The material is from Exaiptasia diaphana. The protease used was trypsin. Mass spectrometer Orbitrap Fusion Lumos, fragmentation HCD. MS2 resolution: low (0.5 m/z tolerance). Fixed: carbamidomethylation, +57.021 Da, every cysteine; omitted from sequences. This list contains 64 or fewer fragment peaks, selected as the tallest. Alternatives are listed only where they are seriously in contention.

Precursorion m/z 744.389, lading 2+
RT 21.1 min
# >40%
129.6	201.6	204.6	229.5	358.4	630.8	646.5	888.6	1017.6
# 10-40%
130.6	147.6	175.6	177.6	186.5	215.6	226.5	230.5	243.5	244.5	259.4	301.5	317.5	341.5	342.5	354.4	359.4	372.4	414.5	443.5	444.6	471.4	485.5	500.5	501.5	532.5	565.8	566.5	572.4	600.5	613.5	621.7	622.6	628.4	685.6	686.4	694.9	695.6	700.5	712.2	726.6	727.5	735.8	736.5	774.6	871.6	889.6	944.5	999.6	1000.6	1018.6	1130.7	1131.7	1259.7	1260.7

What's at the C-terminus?
The residue is lysine (K).

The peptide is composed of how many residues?
Residue count: 13.

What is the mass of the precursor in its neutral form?
1486.763 Da, the result of (m/z minus 1.00728) times 2.

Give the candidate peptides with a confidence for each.
VEELENKNSQLGK
Match confidence: firm, 99%
Other candidates: none close

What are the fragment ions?
229.5 b2 | 358.4 b3 | 204.6 y2 | 1017.6 y9 | 888.6 y8 | 630.8 y11 2+ | 646.5 y6 | 317.5 y3 | 735.8 parent-H2O 2+ | 1130.7 y10 | 774.6 y7 | 532.5 y5 | 1259.7 y11 | 1018.6 y9 isotope | 889.6 y8 isotope | 694.9 y12 2+ | 871.6 y8-NH3 | 1131.7 y10 isotope | 471.4 b4 | 600.5 b5 | 443.5 a4 | 572.4 a5 | 1260.7 y11 isotope | 359.4 b3 isotope | 628.4 y6-H2O

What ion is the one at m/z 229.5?
The signal at m/z 229.5 corresponds to b2, namely the first 2 residues (VE), charge 1+.

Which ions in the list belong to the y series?
y2, y3, y5, y6, y7, y8, y9, y10, y11 and y12.

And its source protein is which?
Myosin heavy chain (A0A913XA98), residues 1277 to 1289; it is shared, with other genes numbering 1.